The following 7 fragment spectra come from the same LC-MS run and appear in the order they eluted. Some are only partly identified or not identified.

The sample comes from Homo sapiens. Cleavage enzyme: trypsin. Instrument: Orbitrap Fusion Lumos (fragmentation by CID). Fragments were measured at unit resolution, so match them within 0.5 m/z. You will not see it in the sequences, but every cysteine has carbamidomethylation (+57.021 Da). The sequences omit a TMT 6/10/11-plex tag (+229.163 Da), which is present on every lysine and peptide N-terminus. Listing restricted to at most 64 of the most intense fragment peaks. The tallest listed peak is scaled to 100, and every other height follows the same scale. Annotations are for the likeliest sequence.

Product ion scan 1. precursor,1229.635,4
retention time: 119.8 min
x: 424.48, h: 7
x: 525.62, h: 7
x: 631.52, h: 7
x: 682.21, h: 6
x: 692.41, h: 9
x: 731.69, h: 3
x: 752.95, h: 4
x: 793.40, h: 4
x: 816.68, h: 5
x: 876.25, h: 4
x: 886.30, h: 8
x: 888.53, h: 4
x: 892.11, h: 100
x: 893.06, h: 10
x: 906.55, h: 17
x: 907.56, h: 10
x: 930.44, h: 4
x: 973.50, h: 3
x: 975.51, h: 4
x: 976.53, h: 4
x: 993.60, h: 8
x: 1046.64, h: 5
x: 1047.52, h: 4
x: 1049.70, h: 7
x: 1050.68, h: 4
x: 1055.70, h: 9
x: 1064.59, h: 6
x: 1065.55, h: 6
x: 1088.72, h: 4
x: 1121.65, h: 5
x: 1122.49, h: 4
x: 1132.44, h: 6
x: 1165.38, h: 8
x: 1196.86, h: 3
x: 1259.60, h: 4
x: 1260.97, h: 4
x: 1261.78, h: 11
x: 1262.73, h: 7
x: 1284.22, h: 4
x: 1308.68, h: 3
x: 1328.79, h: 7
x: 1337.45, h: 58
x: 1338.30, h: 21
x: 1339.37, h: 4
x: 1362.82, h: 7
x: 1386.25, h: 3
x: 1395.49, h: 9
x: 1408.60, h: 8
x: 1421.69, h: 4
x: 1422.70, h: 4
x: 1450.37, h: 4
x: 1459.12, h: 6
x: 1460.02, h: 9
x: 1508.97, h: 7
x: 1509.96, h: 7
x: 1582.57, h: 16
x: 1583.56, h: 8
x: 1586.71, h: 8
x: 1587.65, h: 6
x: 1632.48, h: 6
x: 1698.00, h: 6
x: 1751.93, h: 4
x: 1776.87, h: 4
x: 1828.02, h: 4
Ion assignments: 424.48 [y3++], 631.52 [y7++], 692.41 [b4], 793.40 [b5], 888.53 [b6-H2O], 892.11 [y18+++], 906.55 [b6], 907.56 [b6 isotope], 975.51 [b7-H2O], 993.60 [b7], 1046.64 [b8-H2O], 1047.52 [b8-H2O isotope], 1049.70 [y5], 1050.68 [y5 isotope], 1055.70 [y22+++], 1064.59 [b8], 1121.65 [b9], 1122.49 [b9 isotope], 1165.38 [y25+++], 1261.78 [y7], 1337.45 [y18++], 1362.82 [y8], 1421.69 [b12], 1422.70 [b12 isotope], 1450.37 [y20-H2O++], 1508.97 [y21++], 1582.57 [y22++]
Candidate peptides: {"FTVDTISAGQGDVMVFVEDPEGNKEEAQVTPDSDKNK isolated at M+2": "strong, 85%", "FTVDTISAGQGDVMVFVEDPEGN[Deamidated]KEEAQVTPDSDKNK isolated at M+1": "very weak, 5%"}
Formula: C202[13C]16H346N48[15N]4O73S
Explained intensity: 60%
From protein: Filamin-B (FLNB, O75369)
Location: 277-313
Observed mass: 4914.511 Da (M+2 peak)
Order not shown by the fragments: F1-D4, Q10-D12, V13-V15, V17-D19, P20-V29, P31-D32, S33-D34, K35-K37

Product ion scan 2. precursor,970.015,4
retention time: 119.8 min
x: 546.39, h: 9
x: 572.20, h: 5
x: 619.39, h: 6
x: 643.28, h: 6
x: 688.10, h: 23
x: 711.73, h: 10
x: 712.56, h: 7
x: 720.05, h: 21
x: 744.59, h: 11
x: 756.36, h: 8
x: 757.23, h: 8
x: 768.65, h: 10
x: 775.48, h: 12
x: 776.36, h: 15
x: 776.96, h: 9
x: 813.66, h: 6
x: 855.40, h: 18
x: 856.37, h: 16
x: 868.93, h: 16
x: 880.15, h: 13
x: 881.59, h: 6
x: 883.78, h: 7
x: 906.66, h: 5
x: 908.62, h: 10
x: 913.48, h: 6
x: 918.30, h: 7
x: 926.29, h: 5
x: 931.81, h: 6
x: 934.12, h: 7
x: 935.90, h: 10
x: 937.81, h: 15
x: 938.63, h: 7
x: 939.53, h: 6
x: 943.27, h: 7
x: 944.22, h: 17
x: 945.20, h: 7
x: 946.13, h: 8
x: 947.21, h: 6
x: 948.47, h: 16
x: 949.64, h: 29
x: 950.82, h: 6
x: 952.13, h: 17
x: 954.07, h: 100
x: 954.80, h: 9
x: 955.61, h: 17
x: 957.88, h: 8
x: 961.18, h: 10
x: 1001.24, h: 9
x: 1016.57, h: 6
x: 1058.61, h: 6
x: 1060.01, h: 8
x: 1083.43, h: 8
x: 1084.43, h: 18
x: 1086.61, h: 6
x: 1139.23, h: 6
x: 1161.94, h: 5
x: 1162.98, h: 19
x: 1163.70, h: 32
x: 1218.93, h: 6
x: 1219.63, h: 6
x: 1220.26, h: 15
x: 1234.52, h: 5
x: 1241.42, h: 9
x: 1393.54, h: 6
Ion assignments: 546.39 [y6++], 619.39 [y4], 720.05 [b9++], 881.59 [b12++], 1001.24 [y13++], 1162.98 [y16++], 1219.63 [y17++]
Candidate peptides: {"KLM[Oxidation]SSNSTDLPLNIECFMNDKDVSGK isolated at M+1": "strong, 85%", "none of these": "very weak, 15%"}
Formula: C155[13C]16H283N37[15N]4O53S3
Explained intensity: 10%
From protein: Heat shock protein 105 kDa (HSPH1, Q92598)
Location: 275-300
Observed mass: 3876.031 Da (M+1 peak)
Order not shown by the fragments: K1-D9, P11-L12, I14-D20, K21-D22, V23-K26

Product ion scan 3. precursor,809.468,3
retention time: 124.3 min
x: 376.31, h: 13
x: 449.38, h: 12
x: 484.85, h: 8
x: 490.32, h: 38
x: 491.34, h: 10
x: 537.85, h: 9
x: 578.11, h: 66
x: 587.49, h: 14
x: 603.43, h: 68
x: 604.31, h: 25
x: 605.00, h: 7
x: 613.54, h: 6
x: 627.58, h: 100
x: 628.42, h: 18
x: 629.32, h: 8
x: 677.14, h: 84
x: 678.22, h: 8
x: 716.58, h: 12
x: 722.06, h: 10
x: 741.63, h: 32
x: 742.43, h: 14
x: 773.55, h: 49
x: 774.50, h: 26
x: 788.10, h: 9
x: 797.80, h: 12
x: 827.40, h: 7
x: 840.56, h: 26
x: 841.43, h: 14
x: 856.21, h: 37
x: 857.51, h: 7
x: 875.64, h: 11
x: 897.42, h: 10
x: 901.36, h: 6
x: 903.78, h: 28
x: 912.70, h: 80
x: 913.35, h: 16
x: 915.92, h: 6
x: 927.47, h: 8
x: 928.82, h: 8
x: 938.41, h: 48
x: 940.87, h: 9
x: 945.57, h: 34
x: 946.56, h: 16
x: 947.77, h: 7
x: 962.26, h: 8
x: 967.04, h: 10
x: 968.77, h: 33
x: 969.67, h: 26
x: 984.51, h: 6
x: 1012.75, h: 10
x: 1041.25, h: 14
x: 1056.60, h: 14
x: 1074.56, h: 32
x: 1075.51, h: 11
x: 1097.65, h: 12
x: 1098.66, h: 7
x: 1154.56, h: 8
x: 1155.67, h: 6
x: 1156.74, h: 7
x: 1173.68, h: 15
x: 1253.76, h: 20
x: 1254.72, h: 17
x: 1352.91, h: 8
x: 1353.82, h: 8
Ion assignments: 376.31 [y1], 484.85 [b8++], 490.32 [y2], 491.34 [y2 isotope], 537.85 [y8++], 578.11 [b10++], 587.49 [y9++], 603.43 [y3], 604.31 [y3 isotope], 627.58 [b11++], 677.14 [b12++], 716.58 [y4], 741.63 [b13++], 773.55 [y5], 774.50 [y5 isotope], 827.40 [b15++], 840.56 [b6], 841.43 [b6 isotope], 856.21 [b16++], 912.70 [b17++], 927.47 [y7-H2O], 945.57 [y7], 946.56 [y7 isotope], 968.77 [b18++ or b8], 1056.60 [y8-H2O], 1074.56 [y8], 1075.51 [y8 isotope], 1097.65 [b9], 1098.66 [b9 isotope], 1154.56 [b10], 1156.74 [y9-NH3], 1173.68 [y9], 1253.76 [b11], 1254.72 [b11 isotope], 1352.91 [b12], 1353.82 [b12 isotope]
Candidate peptides: {"ADLVIVGAEGVVEN[Deamidated]GGIINK": "strong, 95%"}
Formula: C102[13C]8H186N24[15N]2O34
Explained intensity: 74%
From protein: Translation initiation factor eIF2B subunit alpha (EIF2B1, Q14232)
Location: 190-209
Observed mass: 2425.382 Da
Order not shown by the fragments: A1-V6, G7-A8, N14-G15

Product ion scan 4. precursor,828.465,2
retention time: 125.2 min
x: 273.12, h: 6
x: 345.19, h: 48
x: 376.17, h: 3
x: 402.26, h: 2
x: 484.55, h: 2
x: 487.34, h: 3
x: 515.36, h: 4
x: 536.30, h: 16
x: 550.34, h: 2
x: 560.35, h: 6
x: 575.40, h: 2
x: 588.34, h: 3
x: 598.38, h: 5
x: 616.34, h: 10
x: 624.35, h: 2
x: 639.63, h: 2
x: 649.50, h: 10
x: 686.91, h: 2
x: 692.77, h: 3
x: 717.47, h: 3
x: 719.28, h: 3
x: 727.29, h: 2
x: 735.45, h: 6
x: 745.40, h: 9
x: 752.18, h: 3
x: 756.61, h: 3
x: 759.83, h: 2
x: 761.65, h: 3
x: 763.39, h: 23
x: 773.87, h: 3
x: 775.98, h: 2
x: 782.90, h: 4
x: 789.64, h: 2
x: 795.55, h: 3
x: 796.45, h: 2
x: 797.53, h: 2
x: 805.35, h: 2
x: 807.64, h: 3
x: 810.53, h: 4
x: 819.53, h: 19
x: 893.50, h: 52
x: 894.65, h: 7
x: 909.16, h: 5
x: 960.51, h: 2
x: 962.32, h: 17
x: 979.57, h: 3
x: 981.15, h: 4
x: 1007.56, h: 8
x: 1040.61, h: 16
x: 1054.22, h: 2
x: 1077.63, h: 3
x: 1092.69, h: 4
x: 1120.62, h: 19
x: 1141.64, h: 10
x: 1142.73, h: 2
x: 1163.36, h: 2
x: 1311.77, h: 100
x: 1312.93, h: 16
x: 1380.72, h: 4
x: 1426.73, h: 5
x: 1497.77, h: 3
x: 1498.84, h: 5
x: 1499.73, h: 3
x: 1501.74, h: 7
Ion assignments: 345.19 [b1], 376.17 [y1], 402.26 [b2], 487.34 [a3], 515.36 [b3], 536.30 [y2], 588.34 [a4], 598.38 [b4-H2O], 616.34 [b4], 649.50 [y3], 735.45 [a5], 745.40 [b5-H2O], 763.39 [b5], 796.45 [y4], 819.53 [p-H2O++], 893.50 [y5], 894.65 [y5 isotope], 979.57 [a7], 1007.56 [b7], 1040.61 [y6], 1092.69 [a8], 1120.62 [b8], 1141.64 [y7], 1142.73 [y7 isotope], 1311.77 [y9], 1312.93 [y9 isotope]
Candidate peptides: {"N[Deamidated]GLTFPFICK": "very strong, 99%"}
Formula: C72[13C]8H124N14[15N]2O19S
Explained intensity: 75%
From protein: Inositol-tetrakisphosphate 1-kinase (ITPK1, Q13572)
Location: 148-157
Observed mass: 1654.915 Da
Order not shown by the fragments: none

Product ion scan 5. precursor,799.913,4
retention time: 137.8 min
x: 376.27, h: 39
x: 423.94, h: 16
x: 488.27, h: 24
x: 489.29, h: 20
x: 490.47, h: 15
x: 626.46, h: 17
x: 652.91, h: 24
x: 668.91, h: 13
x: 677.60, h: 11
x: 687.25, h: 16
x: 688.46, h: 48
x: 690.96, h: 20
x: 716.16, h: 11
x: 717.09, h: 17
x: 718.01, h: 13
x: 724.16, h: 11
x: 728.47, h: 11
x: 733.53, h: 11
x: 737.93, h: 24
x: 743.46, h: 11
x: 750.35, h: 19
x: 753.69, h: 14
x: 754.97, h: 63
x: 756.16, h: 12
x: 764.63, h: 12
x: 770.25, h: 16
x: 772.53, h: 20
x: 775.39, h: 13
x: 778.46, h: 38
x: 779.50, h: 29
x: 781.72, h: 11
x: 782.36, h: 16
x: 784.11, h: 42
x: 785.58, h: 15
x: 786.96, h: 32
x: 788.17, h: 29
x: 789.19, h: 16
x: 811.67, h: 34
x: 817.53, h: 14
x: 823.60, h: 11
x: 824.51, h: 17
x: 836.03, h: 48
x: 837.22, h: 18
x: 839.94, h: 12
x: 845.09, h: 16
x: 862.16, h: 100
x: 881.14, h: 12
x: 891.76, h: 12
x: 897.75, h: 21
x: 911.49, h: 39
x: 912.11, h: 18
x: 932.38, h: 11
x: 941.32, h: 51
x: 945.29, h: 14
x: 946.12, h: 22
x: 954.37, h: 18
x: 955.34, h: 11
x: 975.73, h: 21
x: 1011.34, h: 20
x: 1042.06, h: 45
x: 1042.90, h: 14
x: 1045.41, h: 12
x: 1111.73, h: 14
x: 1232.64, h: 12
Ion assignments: 376.27 [y1], 423.94 [y3++], 688.46 [b11++], 690.96 [y7++], 733.53 [y2], 737.93 [b12++], 754.97 [y8++], 811.67 [y9++], 836.03 [b14-H2O++], 845.09 [b14++], 862.16 [y10++], 911.49 [y11++], 932.38 [b6], 975.73 [y4 or y13++], 1045.41 [b7], 1111.73 [b18++], 1232.64 [b20++]
Candidate peptides: {"SMDS[Phospho]SDLSDGAVTLQEYLELKK": "weak, 45%", "SMDSS[Phospho]DLSDGAVTLQEYLELKK": "very weak, 30%", "S[Phospho]MDSSDLSDGAVTLQEYLELKK": "very weak, 20%"}
From protein: ARF GTPase-activating protein GIT1 (GIT1, Q9Y2X7)
Location: 410-431
Observed mass: 3195.623 Da

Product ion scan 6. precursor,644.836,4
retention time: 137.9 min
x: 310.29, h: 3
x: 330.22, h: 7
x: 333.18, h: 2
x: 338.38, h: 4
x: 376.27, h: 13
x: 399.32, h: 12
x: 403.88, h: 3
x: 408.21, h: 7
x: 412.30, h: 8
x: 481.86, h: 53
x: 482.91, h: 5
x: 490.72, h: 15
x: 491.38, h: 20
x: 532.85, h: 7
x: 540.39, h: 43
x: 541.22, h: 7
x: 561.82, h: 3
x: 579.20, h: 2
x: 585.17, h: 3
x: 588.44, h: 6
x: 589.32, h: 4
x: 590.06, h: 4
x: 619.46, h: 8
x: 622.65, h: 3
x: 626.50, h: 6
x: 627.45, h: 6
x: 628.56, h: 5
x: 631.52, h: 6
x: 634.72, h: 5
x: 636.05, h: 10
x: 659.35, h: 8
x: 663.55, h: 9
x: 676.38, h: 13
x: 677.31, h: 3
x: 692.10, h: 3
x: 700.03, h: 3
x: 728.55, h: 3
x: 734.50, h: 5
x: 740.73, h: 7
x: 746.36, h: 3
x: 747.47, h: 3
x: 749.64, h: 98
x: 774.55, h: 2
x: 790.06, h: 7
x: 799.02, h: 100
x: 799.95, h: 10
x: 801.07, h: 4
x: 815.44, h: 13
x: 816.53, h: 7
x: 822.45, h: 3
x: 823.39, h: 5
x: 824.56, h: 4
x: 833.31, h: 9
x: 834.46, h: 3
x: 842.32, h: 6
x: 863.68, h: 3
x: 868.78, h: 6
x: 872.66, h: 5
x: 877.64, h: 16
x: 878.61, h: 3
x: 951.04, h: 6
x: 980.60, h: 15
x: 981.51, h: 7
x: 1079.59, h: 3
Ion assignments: 333.18 [a1], 376.27 [y1], 490.72 [b7++], 491.38 [y2], 540.39 [y8++ or b8++], 588.44 [b3], 619.46 [y3], 663.55 [y10++], 676.38 [y4], 677.31 [y4 isotope], 746.36 [b5], 749.64 [y12++ or b12++], 799.02 [y13++], 815.44 [b6-H2O], 816.53 [b6-H2O isotope], 823.39 [y5], 833.31 [b6], 834.46 [b6 isotope], 872.66 [y14++], 877.64 [b15++], 980.60 [b7], 981.51 [b7 isotope]
Candidate peptides: {"MNLASSFVN[Deamidated]GFVNAAFGQDK": "strong, 90%"}
Formula: C110[13C]8H180N26[15N]2O34S
Explained intensity: 61%
From protein: 26S proteasome non-ATPase regulatory subunit 2 (PSMD2, Q13200)
Location: 370-389
Observed mass: 2575.315 Da
Order not shown by the fragments: M1-L3, A4-S5, V8-G10, F11-A15

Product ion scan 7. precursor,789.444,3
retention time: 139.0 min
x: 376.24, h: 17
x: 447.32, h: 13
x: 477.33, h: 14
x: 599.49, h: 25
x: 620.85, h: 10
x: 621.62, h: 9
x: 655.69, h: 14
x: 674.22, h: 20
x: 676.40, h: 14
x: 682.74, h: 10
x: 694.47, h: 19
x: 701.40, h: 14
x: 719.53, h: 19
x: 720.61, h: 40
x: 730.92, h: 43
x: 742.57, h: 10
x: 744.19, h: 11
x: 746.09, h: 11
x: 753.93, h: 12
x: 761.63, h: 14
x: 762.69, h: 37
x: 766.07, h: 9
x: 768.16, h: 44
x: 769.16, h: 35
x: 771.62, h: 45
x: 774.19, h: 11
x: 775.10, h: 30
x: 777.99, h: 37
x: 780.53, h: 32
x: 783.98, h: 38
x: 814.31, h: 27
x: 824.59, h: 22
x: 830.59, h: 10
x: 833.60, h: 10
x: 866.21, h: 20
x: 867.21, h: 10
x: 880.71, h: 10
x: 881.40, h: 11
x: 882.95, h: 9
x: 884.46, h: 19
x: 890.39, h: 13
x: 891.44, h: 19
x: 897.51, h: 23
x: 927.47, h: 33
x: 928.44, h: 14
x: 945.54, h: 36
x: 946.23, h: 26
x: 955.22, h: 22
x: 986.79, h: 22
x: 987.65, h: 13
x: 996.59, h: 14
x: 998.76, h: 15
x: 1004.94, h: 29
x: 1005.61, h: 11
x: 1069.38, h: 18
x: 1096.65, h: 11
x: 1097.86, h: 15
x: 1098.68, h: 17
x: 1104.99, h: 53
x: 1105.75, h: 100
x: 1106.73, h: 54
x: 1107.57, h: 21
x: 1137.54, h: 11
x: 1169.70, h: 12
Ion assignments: none made
Candidate peptides: not identified
Observed mass: 2365.310 Da